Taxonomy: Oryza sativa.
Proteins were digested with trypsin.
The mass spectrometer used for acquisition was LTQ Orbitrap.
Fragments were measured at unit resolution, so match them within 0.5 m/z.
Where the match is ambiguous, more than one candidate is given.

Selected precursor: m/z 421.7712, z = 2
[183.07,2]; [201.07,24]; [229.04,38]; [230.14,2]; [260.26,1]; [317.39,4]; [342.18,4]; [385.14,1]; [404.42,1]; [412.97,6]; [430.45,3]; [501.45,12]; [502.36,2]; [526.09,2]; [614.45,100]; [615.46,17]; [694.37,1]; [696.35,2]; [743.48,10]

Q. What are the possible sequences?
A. VELALGLK (confidence 0.99)

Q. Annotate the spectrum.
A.
ion	m/z
a2	201.07
b2	229.04
y2	260.26
y3	317.39
b3	342.18
y4	430.45
y5	501.45
y5 isotope	502.36
b5	526.09
y6	614.45
y6 isotope	615.46
b7	696.35
y7	743.48

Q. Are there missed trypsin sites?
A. The peptide contains none.